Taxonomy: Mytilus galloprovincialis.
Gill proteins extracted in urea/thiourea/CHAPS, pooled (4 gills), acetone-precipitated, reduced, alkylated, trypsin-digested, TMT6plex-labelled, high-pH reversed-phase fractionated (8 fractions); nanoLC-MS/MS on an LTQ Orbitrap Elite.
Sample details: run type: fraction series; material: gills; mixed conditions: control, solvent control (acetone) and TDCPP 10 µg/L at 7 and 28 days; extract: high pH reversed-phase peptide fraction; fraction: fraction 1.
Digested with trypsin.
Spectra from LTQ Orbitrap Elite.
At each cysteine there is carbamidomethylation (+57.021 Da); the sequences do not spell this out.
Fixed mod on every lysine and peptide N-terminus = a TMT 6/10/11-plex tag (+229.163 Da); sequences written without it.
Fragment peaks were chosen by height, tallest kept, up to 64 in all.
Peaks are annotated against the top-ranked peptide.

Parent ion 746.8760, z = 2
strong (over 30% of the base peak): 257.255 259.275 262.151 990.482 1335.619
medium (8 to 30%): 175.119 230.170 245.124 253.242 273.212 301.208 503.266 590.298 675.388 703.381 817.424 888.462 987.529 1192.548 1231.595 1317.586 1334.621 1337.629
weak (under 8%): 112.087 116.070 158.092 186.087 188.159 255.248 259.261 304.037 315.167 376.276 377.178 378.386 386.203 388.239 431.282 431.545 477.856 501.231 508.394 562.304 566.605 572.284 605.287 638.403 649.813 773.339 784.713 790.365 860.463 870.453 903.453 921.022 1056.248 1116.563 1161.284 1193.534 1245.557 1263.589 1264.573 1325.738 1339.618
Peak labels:
175.12,y1 +R
262.15,y2 +S
377.18,y3 +D
605.29,y5 +VE
790.37,y7 +NA
903.45,y8 +I
990.48,y9 +S
1192.55,y11 +SD
301.21,b1 +A
388.24,b2 +S
503.27,b3 +D
590.30,b4 +S
703.38,b5 +I
817.42,b6 +N
888.46,b7 +A
987.53,b8 +V
1116.56,b9 +E
1231.60,b10 +D
158.09,y1-NH3
245.12,y2-NH3
773.34,y7-NH3
572.28,b4-H2O
870.45,b7-H2O
273.21,a1
562.30,a4
675.39,a5
860.46,a7
186.09,NA internal
315.17,SIN internal
386.20,SINA internal
112.09,imm. R-NH3
230.17,cleaved tag
Likeliest peptide: ASDSINAVEDSR, probability 99%
Modifications: only the fixed ones | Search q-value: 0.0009 | Source protein: Formin-binding protein 1 (MGAL_10B045185, A0A8B6GB63) | Taxon: Mytilus galloprovincialis | Precursor neutral mass: 1491.737 Da